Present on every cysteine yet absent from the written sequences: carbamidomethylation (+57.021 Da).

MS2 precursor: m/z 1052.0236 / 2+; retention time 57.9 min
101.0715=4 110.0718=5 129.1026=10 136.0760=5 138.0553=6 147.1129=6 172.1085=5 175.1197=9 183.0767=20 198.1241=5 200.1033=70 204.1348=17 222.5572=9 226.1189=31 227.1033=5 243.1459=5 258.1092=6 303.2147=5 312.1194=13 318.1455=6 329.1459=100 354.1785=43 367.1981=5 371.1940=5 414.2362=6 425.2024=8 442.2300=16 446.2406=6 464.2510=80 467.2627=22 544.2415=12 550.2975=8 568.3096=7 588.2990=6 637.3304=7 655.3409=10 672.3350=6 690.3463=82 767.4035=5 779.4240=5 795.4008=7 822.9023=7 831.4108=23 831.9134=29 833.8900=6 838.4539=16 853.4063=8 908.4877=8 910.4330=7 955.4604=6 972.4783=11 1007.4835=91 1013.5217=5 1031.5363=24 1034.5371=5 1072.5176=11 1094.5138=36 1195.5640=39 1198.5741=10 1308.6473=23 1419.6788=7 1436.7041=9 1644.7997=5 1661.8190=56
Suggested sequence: AQELPQQLTSPGYPEPYGK (confidence 0.99)
Matched intensity: 86%
From protein: Complement C1r subcomponent-like protein (C1RL, Q9NZP8)
Protein positions: 45-63
Precursor neutral mass: 2102.033 Da
Peak identities:
y1	147.1129
y2	204.1348
y3	367.1981
y4	464.2510
y6	690.3463
y7	853.4063
y8	910.4330
y9	1007.4835
y10	1094.5138
y11	1195.5640
y12	1308.6473
y13	1436.7041
y15	1661.8190
y15++	831.4108
b2	200.1033
b3	329.1459
b4	442.2300
b7	795.4008
b8	908.4877
y1-H2O	129.1026
y4-H2O	446.2406
y6-H2O	672.3350
y13-NH3	1419.6788
y15-NH3	1644.7997
y15-NH3++	822.9023
b2-NH3	183.0767
b3-NH3	312.1194
b4-NH3	425.2024
a2	172.1085
a4	414.2362
a7	767.4035
int. PQ-CO	198.1241
int. PQ	226.1189
int. PE	227.1033
int. QE	258.1092
int. PGY	318.1455
int. PQQ	354.1785
int. QEL	371.1940
int. LPQQ	467.2627
int. PGYPE	544.2415
int. PQQLT	568.3096
int. PQQLTS	655.3409
Q immonium	101.0715
Y immonium	136.0760
y15++ isotope	831.9134

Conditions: The sample is from Homo sapiens. Recorded for this sample: material: bladder tissue; method: LC-MS/MS, Q Exactive HF. Note that fragmentation was by HCD.